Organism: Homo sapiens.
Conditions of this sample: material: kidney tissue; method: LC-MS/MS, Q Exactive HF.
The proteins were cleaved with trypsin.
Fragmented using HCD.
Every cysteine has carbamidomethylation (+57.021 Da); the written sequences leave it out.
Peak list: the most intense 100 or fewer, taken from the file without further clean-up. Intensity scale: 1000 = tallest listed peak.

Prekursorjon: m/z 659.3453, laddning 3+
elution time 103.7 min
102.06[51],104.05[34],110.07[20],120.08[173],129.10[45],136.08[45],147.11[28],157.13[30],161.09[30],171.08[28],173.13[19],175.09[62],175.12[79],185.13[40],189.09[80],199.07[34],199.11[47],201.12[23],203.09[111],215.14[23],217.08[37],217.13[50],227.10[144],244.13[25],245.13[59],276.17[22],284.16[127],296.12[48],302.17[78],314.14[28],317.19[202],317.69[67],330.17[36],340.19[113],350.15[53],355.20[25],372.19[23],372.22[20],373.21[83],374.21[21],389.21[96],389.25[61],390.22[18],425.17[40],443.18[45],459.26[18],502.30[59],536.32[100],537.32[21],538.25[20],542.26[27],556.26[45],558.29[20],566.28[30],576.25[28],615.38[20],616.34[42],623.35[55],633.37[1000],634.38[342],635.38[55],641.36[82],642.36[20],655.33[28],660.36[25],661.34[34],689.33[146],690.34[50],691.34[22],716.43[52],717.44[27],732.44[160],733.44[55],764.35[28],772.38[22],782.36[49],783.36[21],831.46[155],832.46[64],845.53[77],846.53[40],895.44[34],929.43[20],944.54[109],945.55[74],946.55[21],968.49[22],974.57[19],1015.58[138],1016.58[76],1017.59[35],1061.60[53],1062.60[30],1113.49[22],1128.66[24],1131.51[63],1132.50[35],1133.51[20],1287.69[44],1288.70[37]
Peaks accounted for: {"102.06": "imm(E)", "104.05": "imm(M)", "120.08": "imm(F)", "175.09": "a2+", "175.12": "y1+", "189.09": "int. ES-CO", "199.07": "int. ES-H2O", "199.11": "int. PE-CO", "203.09": "b2+", "215.14": "int. LT", "217.08": "int. ES", "217.13": "int. FP-CO", "227.10": "int. PE", "245.13": "int. FP", "276.17": "y2+", "296.12": "int. PES-H2O", "314.14": "int. PES", "317.19": "y5++", "317.69": "y5++ iso1", "330.17": "int. SEL", "340.19": "int. PEL", "350.15": "b3+", "372.22": "y3-NH3+", "389.25": "y3+", "443.18": "int. PESE", "459.26": "int. PFLT", "536.32": "y4+", "537.32": "y4+ iso1", "556.26": "int. PESEL", "566.28": "int. PELPE", "576.25": "b5+", "616.34": "y5-NH3+", "633.37": "y5+", "634.38": "y5+ iso1", "635.38": "y5+ iso2", "655.33": "int. PESELV", "661.34": "a6+", "689.33": "b6+", "690.34": "b6+ iso1", "691.34": "b6+ iso2", "732.44": "y6+", "733.44": "y6+ iso1", "845.53": "y7+", "846.53": "y7+ iso1", "974.57": "y8+", "1061.60": "y9+", "1062.60": "y9+ iso1", "1113.49": "b10-H2O+", "1131.51": "b10+", "1132.50": "b10+ iso1", "1133.51": "b10+ iso2", "1287.69": "y11+", "1288.70": "y11+ iso1"}
Candidate: MAFPELPESELVPFLTR
How sure: high
Modified residues: none; Monoisotopic mass: 1975.0125 Da; Cleavages seen: 13 of 16; From protein: Arf-GAP with dual PH domain-containing protein 2 (ADAP2, Q9NPF8); Residues: 238-254; Precursor neutral mass: 1975.014 Da; Order not shown by the fragments: M1-A2, P4-E5, P7-E8